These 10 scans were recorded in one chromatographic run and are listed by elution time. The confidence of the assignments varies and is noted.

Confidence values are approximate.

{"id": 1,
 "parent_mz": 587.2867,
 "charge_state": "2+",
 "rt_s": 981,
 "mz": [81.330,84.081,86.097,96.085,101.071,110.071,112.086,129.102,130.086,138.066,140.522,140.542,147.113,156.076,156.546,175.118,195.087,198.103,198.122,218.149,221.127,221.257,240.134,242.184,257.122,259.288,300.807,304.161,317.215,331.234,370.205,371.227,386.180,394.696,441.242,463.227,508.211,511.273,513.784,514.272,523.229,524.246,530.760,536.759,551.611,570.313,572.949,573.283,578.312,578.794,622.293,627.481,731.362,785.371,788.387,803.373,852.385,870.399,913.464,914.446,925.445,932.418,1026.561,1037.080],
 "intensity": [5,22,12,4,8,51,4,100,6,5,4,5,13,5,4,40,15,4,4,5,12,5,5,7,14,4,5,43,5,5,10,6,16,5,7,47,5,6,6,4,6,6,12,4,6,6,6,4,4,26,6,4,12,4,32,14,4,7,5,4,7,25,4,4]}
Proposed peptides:
1) TFHGPSKDER (secure, 99%)
Assigned peaks: 175.118 (y1+), 304.161 (y2+), 731.362 (y6+), 788.387 (y7+), 394.696 (y7++), 925.445 (y8+), 463.227 (y8++), 536.759 (y9++), 386.180 (b3+), 870.399 (b8+), 852.385 (b8-H2O+), 221.127 (a2+), 370.205 (GPSK internal), 84.081 (immonium K-NH3), 110.071 (immonium H), 112.086 (immonium R-NH3)

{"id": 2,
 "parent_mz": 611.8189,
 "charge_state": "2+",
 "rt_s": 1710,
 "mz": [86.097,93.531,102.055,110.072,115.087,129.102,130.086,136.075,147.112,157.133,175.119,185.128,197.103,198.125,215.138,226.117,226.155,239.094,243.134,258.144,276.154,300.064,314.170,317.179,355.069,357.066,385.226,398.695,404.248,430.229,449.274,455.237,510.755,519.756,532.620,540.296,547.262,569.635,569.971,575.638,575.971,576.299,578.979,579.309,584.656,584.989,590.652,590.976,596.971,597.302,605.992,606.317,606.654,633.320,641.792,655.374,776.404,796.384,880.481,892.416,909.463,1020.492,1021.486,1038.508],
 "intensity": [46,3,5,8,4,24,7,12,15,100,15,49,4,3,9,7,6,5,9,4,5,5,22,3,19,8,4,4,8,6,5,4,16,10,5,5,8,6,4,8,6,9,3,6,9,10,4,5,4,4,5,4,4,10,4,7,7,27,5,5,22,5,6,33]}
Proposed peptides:
1) AIELYNDKEK (secure, 99%)
Assigned peaks: 147.112 (y1+), 276.154 (y2+), 404.248 (y3+), 633.320 (y5+), 796.384 (y6+), 398.695 (y6++), 909.463 (y7+), 455.237 (y7++), 1038.508 (y8+), 519.756 (y8++), 576.299 (y9++), 185.128 (b2+), 314.170 (b3+), 129.102 (y1-H2O+), 130.086 (y1-NH3+), 258.144 (y2-H2O+), 1020.492 (y8-H2O+), 1021.486 (y8-NH3+), 510.755 (y8-H2O++), 157.133 (a2+), 215.138 (IE-CO internal), 243.134 (IE internal), 86.097 (immonium L/I), 102.055 (immonium E), 136.075 (immonium Y)

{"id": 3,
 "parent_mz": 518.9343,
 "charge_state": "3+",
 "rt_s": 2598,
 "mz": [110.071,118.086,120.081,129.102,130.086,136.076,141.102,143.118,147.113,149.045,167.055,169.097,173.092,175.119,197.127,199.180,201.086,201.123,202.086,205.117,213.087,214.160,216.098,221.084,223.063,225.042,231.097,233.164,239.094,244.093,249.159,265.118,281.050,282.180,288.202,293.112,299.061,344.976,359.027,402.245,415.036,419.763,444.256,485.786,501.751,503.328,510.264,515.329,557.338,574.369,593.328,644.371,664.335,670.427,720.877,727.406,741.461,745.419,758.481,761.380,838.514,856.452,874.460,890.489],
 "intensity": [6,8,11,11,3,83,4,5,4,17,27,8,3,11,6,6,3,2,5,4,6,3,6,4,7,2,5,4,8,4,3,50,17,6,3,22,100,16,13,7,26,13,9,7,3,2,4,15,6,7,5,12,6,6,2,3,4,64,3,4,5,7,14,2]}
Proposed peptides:
1) NEVNHAIDRVTTSV (probable, 90%)
Assigned peaks: 118.086 (y1+), 205.117 (y2+), 890.489 (y8+), 720.877 (y13++), 244.093 (b2+), 644.371 (y6-H2O+), 216.098 (a2+), 110.071 (immonium H)
Probably co-isolated: AEPAIIPATR [z=2] - 175.119 (y1+), 201.086 (b2+), 444.256 (y4+), 557.338 (y5+), 670.427 (y6+), 741.461 (y7+), 838.514 (y8+)

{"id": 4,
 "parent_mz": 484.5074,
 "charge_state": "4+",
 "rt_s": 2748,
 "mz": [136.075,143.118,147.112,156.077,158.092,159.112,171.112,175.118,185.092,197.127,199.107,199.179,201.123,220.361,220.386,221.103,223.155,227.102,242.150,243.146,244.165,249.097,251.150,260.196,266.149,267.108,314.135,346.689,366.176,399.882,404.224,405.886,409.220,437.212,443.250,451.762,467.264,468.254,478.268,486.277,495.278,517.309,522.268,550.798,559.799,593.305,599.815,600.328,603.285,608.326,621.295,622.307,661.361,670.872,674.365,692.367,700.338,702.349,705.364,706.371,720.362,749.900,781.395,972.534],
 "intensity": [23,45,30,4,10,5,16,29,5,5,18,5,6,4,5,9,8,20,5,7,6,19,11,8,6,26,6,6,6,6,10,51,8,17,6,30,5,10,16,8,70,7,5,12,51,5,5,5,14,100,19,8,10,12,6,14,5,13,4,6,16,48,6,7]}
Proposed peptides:
1) AVEHPSVPESPEFVRVR (secure, 99%)
Assigned peaks: 175.118 (y1+), 451.762 (y7++), 495.278 (y8++), 559.799 (y9++), 608.326 (y10++), 405.886 (y10+++), 749.900 (y13++), 171.112 (b2+), 437.212 (b4+), 621.295 (b6+), 720.362 (b7+), 158.092 (y1-NH3+), 443.250 (y7-NH3++), 486.277 (y8-H2O++), 550.798 (y9-H2O++), 599.815 (y10-NH3++), 692.367 (y12-H2O++), 603.285 (b6-H2O+), 702.349 (b7-H2O+), 143.118 (a2+), 409.220 (a4+), 593.305 (a6+), 185.092 (PS internal), 197.127 (VP internal), 199.107 (PE-CO internal), 227.102 (PE internal), 249.097 (EH-H2O internal), 267.108 (EH internal), 314.135 (PES internal), 366.176 (VEH internal)

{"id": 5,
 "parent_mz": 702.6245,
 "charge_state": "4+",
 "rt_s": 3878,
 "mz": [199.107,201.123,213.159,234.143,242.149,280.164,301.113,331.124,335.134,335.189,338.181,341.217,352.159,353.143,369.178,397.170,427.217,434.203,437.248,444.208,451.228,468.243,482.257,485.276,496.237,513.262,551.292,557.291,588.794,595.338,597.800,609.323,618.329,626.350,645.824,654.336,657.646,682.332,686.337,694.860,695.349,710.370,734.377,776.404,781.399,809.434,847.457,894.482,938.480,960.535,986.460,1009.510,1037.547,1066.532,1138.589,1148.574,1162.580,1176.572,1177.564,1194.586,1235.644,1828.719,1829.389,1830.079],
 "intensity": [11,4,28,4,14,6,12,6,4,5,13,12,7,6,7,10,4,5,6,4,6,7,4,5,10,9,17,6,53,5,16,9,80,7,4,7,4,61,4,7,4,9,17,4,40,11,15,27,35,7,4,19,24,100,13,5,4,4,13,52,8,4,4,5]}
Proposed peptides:
1) KKPALVSIPEDVVQAEAGGMHTVCLSK (uncertain, 45%)
Assigned peaks: 234.143 (y2+), 657.646 (y19+++), 695.349 (y20+++)

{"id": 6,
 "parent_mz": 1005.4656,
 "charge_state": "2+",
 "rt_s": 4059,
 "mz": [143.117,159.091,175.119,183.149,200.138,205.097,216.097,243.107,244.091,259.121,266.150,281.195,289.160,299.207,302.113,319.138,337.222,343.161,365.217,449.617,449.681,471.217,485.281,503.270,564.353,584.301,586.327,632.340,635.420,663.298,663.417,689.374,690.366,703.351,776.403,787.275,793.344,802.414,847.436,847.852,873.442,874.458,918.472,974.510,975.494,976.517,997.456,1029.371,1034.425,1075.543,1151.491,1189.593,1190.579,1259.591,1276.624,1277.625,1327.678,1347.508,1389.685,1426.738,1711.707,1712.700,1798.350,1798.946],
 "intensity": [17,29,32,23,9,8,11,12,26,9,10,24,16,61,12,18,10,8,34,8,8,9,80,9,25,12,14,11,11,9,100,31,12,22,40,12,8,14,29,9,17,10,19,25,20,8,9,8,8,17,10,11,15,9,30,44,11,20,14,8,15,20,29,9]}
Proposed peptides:
1) KAVPPAVPTDDGWDNQNW (probable, 90%)
Assigned peaks: 205.097 (y1+), 319.138 (y2+), 1347.508 (y11+), 1711.707 (y15+), 200.138 (b2+), 299.207 (b3+), 564.353 (b6+), 663.417 (b7+), 302.113 (y2-NH3+), 281.195 (b3-H2O+), 635.420 (a7+), 266.150 (PPA internal), 365.217 (AVPP internal), 159.091 (immonium W), 1712.700 (y15+ isotope)

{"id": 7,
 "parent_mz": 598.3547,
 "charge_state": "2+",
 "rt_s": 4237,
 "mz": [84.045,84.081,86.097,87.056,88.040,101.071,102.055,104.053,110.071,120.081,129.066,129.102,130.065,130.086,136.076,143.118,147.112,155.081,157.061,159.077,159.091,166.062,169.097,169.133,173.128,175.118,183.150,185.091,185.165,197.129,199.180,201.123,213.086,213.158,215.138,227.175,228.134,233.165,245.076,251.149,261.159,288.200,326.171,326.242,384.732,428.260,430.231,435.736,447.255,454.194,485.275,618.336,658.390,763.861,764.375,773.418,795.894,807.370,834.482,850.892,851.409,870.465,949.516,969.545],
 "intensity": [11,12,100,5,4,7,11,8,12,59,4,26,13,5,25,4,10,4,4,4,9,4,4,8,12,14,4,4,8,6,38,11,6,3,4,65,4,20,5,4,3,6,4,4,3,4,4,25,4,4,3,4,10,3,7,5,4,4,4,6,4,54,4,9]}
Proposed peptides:
1) LLVPDIQEIR (secure, 99%)
Assigned peaks: 175.118 (y1+), 288.200 (y2+), 658.390 (y5+), 773.418 (y6+), 870.465 (y7+), 435.736 (y7++), 969.545 (y8+), 485.275 (y8++), 227.175 (b2+), 326.242 (b3+), 199.180 (a2+), 169.133 (VP-CO internal), 185.091 (PD-CO internal), 185.165 (LV-CO internal), 197.129 (VP internal), 213.086 (PD internal), 213.158 (LV internal), 326.171 (PDI internal), 84.045 (immonium E-H2O), 86.097 (immonium L/I), 88.040 (immonium D), 101.071 (immonium Q), 102.055 (immonium E)

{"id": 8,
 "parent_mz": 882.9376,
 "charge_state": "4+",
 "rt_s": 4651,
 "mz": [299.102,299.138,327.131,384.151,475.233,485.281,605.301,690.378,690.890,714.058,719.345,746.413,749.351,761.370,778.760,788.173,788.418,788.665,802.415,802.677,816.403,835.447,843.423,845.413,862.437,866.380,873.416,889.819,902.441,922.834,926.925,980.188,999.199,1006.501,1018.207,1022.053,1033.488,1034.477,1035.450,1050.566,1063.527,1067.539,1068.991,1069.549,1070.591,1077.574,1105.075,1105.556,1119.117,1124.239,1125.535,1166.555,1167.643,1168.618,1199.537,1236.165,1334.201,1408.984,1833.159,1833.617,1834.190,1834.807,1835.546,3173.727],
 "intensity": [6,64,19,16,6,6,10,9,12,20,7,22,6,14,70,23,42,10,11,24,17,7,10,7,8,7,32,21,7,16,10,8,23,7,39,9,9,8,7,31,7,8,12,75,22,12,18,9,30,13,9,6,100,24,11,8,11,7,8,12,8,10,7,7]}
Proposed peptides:
1) ITHEVDELTQIIADVSQDPTLPRTEDHPCQK (probable, 90%)
Assigned peaks: 475.233 (y4+), 761.370 (y13++), 1033.488 (y18++), 1068.991 (y19++), 1125.535 (y20++), 902.441 (y24+++), 1105.556 (y29+++), 1166.555 (b10+), 1834.807 (y16-NH3+)

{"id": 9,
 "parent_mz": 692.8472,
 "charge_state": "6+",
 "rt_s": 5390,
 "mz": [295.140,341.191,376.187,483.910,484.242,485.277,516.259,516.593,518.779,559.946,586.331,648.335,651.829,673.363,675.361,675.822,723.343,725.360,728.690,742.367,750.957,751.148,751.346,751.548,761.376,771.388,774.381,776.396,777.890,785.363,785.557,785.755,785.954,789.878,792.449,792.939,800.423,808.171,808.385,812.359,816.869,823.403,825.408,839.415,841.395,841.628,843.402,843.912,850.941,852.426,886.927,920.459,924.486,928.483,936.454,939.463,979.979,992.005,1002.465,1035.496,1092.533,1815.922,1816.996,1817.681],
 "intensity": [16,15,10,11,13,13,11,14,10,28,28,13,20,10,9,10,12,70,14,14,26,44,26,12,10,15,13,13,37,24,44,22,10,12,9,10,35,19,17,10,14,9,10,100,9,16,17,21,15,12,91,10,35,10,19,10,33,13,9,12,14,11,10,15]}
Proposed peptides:
1) DLFDMKPFEDALRVPPPPQSVSMAEQLRGEPWFHGK (probable, 90%)
Assigned peaks: 341.191 (y3+), 771.388 (y6+), 742.367 (y12++), 777.890 (y13++), 843.402 (y14++), 886.927 (y15++), 979.979 (y17++), 1092.533 (y19++), 728.690 (y19+++), 376.187 (b3+), 789.878 (b13++), 839.415 (b14++), 559.946 (b14+++), 936.454 (b16++), 1035.496 (y18-NH3++)

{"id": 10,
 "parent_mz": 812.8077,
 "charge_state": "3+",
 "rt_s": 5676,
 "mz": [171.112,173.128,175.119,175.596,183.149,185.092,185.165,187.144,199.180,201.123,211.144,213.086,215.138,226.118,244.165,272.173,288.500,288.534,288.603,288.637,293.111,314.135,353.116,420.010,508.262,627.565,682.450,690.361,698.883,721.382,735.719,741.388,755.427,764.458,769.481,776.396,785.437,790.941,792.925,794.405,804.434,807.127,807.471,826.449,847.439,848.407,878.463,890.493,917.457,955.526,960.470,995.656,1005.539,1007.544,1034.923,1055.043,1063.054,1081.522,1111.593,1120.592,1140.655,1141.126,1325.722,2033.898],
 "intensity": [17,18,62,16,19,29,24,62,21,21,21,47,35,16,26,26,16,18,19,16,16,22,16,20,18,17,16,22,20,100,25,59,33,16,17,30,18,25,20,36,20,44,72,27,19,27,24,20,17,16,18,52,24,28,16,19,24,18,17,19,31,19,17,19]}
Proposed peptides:
1) RAPSIALGFRDAADLLSPLALLR (uncertain, 60%)
Assigned peaks: 175.119 (y1+), 682.450 (y6+), 769.481 (y7+), 995.656 (y9+), 1140.655 (y22++), 721.382 (b14++), 807.127 (parent-NH3+++)

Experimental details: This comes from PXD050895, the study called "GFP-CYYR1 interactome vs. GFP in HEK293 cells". Material from Homo sapiens was analysed. Sample conditions: strain: HEK293; material: cell lysate; extract: GFP-Trap affinity pull-down. The enzyme used for digestion was trypsin. Peptides were fragmented with HCD and the spectra were recorded on Q Exactive HF-X.